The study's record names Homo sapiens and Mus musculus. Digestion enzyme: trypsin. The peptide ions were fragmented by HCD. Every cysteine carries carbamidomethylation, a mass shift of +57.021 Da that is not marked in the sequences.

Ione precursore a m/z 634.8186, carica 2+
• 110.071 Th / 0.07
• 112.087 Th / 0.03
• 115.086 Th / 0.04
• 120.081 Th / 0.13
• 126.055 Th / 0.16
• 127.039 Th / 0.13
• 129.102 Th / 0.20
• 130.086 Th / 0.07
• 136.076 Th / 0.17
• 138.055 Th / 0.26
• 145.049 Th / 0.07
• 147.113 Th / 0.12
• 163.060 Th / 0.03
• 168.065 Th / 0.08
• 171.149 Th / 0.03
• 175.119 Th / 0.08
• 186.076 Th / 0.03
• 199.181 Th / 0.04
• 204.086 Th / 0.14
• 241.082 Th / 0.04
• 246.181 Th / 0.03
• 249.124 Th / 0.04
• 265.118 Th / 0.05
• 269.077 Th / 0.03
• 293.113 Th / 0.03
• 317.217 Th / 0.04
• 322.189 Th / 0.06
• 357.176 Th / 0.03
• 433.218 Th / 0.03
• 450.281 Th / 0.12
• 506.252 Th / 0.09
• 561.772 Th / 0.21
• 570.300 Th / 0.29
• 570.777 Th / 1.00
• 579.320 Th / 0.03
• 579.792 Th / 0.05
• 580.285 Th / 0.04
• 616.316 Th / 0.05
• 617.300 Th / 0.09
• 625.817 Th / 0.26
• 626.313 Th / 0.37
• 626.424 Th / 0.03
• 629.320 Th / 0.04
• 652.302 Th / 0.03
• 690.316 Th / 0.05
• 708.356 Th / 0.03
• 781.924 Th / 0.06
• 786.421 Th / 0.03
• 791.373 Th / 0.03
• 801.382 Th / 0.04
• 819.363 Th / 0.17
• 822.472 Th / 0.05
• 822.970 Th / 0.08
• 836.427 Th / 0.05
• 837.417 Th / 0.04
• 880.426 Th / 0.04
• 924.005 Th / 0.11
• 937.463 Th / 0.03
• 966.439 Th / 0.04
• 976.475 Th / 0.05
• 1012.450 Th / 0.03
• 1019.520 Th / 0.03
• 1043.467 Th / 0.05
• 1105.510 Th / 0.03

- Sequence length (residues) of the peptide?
  Its length is 9 residues.

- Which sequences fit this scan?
  EFRQEEFRK (very likely, 90%)

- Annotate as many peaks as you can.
  imm(R-NH3) = 112.087 | imm(F) = 120.081 | y1-H2O = 129.102 | y1-NH3 = 130.086 | y1 = 147.113 | a2 = 249.124 | b3 = 433.218 | y3 = 450.281 | b8 2+ = 561.772 | y8 2+ = 570.300 | y4 = 579.320 | prec-H2O 2+ = 625.817 | prec-NH3 2+ = 626.313 | b5 = 690.316 | y5 = 708.356 | b6 = 819.363 | y6 = 836.427 | b7 = 966.439 | b8-NH3 = 1105.510

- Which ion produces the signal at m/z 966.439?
  The peak at m/z 966.439 belongs to b7, i.e. the first 7 residues (EFRQEEF), charge 1+.

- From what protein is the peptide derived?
  Vesicular glutamate transporter 1 (SLC17A7, Q9P2U7, Homo sapiens), residues 2 to 10 (shared; other genes: 1).

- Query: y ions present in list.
  y1, y3, y4, y5, y6 and y8.